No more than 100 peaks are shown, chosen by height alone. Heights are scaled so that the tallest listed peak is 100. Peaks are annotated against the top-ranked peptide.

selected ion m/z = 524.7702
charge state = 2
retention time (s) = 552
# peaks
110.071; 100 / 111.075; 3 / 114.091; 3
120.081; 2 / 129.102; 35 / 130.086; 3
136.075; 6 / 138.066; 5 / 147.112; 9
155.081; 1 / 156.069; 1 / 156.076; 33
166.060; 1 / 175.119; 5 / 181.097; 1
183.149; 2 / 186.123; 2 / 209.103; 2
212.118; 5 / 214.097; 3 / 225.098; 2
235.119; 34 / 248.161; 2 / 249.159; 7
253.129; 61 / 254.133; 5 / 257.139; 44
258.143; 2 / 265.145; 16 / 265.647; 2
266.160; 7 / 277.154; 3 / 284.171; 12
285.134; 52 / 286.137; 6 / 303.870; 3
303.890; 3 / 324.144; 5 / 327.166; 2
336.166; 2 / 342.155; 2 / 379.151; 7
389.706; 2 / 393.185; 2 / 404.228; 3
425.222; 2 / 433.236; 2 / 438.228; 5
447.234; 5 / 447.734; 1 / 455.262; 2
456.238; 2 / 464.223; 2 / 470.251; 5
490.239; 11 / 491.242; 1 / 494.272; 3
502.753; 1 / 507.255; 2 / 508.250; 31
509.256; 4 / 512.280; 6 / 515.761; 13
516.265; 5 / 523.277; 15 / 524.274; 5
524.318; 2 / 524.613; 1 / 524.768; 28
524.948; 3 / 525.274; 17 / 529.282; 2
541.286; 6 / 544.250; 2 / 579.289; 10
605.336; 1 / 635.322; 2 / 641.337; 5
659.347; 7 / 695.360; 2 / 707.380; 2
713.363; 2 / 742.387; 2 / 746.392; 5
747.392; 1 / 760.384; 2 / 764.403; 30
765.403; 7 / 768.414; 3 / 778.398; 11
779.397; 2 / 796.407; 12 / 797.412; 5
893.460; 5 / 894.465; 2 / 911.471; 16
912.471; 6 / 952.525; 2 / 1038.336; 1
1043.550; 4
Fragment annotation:
156.076,y1 +H
253.129,y2 +P
508.250,y5 +PGT
579.289,y6 +A
707.380,y7 +K
764.403,y8 +G
911.471,y9 +F
456.238,y9^2+
285.134,b2 +HF
342.155,b3 +G
470.251,b4 +K
541.286,b5 +A
695.360,b7 +PG
796.407,b8 +T
893.460,b9 +P
447.234,b9^2+
138.066,y1-H2O
235.119,y2-H2O
336.166,y3-H2O
393.185,y4-H2O
490.239,y5-H2O
746.392,y8-H2O
324.144,b3-H2O
778.398,b8-H2O
389.706,b8-H2O^2+
438.228,b9-H2O^2+
257.139,a2
768.414,a8
515.761,parent-H2O^2+
524.768,parent^2+
155.081,internal PG
186.123,internal GK
327.166,internal APGT
404.228,internal FGKA
110.071,H immonium
120.081,F immonium
111.075,H immonium isotope
254.133,y2 isotope
258.143,a2 isotope
286.137,b2 isotope
447.734,b9^2+ isotope
491.242,y5-H2O isotope
509.256,y5 isotope
516.265,parent-H2O^2+ isotope
525.274,parent^2+ isotope
747.392,y8-H2O isotope
765.403,y8 isotope
779.397,b8-H2O isotope
797.412,b8 isotope
894.465,b9 isotope
912.471,y9 isotope
Proposed sequence: HFGKAPGTPH
Match probability: 99%
Mods: none | Monoisotopic mass: 1047.5250 Da | Explained intensity: 74% | Cleavages seen: 8 of 9 | Protein match: Large ribosomal subunit protein eL18 (RPL18, Q07020) | Protein positions: 151-160 | Termini: one end was not made by the enzyme

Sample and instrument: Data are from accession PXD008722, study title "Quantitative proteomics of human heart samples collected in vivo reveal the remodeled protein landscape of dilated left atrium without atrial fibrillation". The sample material stems from Homo sapiens. Enzyme: trypsin. Tandem mass spectra were obtained on Q Exactive by means of HCD fragmentation.